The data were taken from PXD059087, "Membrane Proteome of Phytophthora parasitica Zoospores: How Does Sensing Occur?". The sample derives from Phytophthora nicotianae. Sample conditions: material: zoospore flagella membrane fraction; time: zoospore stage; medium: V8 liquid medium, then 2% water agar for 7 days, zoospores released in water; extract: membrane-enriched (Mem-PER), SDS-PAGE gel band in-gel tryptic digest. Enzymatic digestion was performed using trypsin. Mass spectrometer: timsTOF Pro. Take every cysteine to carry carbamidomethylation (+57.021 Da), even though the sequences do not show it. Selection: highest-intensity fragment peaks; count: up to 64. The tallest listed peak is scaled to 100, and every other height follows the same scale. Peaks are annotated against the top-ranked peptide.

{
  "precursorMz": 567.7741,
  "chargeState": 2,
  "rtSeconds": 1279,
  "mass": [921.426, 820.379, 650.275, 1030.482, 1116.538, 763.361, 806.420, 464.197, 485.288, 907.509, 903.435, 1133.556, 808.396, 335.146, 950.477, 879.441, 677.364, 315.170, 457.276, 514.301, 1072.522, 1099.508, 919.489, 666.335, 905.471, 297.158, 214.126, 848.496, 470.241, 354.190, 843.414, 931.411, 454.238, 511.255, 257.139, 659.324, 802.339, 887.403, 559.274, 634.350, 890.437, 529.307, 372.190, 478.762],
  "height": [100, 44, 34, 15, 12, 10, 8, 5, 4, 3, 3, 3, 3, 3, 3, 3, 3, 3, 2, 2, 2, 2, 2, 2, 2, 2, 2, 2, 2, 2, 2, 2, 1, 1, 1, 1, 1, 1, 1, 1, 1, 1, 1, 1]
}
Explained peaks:
mz,ion
335.15,y2
464.20,y3
650.28,y4
763.36,y5
820.38,y6
921.43,y7
315.17,b3
372.19,b4
903.44,y7-H2O
297.16,b3-H2O
Rank 1: NVTGIWECR - almost certain, 99%
Modifications: only the fixed ones
Theoretical neutral mass: 1133.5288 Da
Error: +4.3 ppm
Bonds covered: 6 of 8
Source protein: Ribosomal protein L37a (AM587_10005818, W2MB15)
Species: Phytophthora nicotianae
Precursor neutral mass: 1133.534 Da